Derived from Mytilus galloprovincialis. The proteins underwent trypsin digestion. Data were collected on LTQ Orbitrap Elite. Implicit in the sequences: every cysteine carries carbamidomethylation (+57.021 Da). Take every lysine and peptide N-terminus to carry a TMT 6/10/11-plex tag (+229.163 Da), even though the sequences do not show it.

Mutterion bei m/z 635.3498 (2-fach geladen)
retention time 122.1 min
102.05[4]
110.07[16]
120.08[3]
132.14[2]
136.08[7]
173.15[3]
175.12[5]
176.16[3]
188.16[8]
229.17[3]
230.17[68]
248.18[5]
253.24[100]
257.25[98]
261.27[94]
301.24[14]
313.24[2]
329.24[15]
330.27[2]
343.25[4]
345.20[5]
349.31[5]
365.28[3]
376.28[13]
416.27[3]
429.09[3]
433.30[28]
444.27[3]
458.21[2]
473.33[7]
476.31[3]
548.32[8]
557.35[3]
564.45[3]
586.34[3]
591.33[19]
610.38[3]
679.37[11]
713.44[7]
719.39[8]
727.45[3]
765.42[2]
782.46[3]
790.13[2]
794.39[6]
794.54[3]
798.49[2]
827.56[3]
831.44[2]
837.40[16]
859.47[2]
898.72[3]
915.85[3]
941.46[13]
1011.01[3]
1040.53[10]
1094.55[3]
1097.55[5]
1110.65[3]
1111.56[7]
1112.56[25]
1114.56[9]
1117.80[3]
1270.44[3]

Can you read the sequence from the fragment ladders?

The precursor at m/z 635.3498 with charge 2+ has a neutral mass of 1268.685 Da.

Starting from water plus a proton (19.018), the y series reads from the C-terminus:
y1 376.28: +357.26 = K(+229.16)
y2 433.30: +57.02 = G
y3 548.32: +115.02 = a gap consistent with D
y4 679.37: +131.05 = M
y5 794.39: +115.02 = D
y6 941.46: +147.07 = F
Spacing between the final y ion and MH+: 328.23 = V with the terminal +229.16

b series (read from the N-terminus; start 1.007, a proton):
b1 329.24: +328.23 = V with the terminal +229.16
b2 476.31: +147.07 = F
b3 591.33: +115.02 = D
b5 837.40: +246.07 = a gap (could be D + M, in either order)
From the end of the b ladder to the whole peptide (MH+, less water): 414.28 = a gap (could be G + K(+229.16), in either order)

Together the steps give VFDM[115.02 Da]GK, with each open stretch written as its mass.

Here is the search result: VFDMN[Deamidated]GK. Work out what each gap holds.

115.02 = N[Deamidated] (calculated 115.027)
Peptide mass: 1268.684 Da (calculated).

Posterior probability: 0.99
Matched peaks: immonium F at 120.08, intact tag at 230.17, a1 at 301.24, b1 at 329.24, y1 at 376.28, y2-NH3 at 416.27, y2 at 433.30, b2 at 476.31, y3 at 548.32, b3 at 591.33, y4 at 679.37, y5 at 794.39, b5 at 837.40, y6 at 941.46